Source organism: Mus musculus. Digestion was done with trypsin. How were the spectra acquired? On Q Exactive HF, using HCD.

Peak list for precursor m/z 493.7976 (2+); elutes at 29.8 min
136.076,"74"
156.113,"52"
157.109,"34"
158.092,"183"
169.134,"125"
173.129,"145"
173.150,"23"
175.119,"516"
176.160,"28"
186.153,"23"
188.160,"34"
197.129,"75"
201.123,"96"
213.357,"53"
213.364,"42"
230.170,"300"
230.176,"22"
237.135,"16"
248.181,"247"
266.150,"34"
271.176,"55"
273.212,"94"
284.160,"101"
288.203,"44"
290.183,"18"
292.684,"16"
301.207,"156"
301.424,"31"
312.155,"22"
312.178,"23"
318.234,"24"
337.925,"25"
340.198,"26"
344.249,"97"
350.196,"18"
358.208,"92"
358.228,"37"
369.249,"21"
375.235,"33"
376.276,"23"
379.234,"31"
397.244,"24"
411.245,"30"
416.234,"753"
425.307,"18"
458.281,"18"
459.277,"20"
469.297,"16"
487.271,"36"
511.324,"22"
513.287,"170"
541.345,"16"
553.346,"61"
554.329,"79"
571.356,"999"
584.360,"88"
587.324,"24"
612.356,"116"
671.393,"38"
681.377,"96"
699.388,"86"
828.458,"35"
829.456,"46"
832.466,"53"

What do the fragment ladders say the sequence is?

The precursor is at m/z 493.7976, its charge is 2+, and its neutral mass is 985.581 Da.

y ladder as read from the C-terminus, with water plus a proton (19.018) as the base:
y1 175.119: +156.101 = R
y2 288.203: +113.084 = L/I
y3 375.235: +87.032 = S
y5 571.356: +196.121 = a gap that may be P + V (this step gives no order)
The last y ion falls 415.23 short of MH+, which corresponds to a gap that may be W, or A + D, or E + G, after taking off the terminal +229.16 (this step gives no order)

The b series is read from the N-terminus and starts from a proton (1.007):
b1 301.207: +300.200 = A with the terminal +229.16
b2 416.234: +115.027 = D
b3 513.287: +97.053 = P
b4 612.356: +99.069 = V
b5 699.388: +87.032 = S
Subtracting water and the last b ion from MH+: 269.19 = a gap that may be L/I + R (this step gives no order)

(tmt)-ADPVSLR matches; calculated mass 985.576 Da. The mass differences alone cannot distinguish L from I.

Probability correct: 0.99
Assignments: {"157.109": "y1-H2O", "158.092": "y1-NH3", "169.134": "internal-PV-CO", "173.129": "internal-SL-CO", "175.119": "y1", "197.129": "internal-PV", "201.123": "internal-SL", "230.170": "intact tag", "266.150": "internal-PVS-H2O", "271.176": "y2-NH3", "273.212": "a1", "284.160": "internal-PVS", "288.203": "y2", "301.207": "b1", "312.155": "internal-DPV", "358.208": "y3-NH3", "375.235": "y3", "397.244": "internal-PVSL", "416.234": "b2", "513.287": "b3", "553.346": "y5-H2O", "554.329": "y5-NH3", "571.356": "y5", "584.360": "a4", "612.356": "b4", "671.393": "a5", "681.377": "b5-H2O", "699.388": "b5"}